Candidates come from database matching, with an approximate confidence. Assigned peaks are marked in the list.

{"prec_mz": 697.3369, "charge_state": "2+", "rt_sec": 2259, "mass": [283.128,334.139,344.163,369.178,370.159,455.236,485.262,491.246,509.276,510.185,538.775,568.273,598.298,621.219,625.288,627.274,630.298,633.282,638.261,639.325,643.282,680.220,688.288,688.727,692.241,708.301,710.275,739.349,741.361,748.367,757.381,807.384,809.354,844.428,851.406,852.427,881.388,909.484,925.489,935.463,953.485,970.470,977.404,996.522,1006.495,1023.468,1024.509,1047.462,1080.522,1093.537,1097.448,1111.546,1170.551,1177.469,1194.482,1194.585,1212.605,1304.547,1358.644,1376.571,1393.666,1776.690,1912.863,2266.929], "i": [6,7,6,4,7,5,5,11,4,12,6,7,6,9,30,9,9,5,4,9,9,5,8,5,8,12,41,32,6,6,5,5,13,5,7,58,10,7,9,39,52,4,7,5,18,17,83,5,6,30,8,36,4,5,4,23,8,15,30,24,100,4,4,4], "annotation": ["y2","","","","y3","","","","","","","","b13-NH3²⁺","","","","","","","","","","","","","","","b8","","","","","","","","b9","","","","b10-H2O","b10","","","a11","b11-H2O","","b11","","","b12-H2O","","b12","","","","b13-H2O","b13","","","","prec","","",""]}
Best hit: RAQGPDGGLTASTY, 90%
Modifications: none
Elemental formula: C58H92N18O22
Monoisotopic mass: 1392.6634 Da
Precursor error: -2.9 ppm
Explained intensity: 53%
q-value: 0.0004
Species: Homo sapiens
Termini: one end was not made by the enzyme

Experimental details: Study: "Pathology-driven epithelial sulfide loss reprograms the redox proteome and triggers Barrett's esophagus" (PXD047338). Biological source: Homo sapiens. Recorded for this sample: material: esophageal biopsy. Enzyme used for proteolysis: trypsin. The mass spectrometer used for acquisition was timsTOF Pro 2.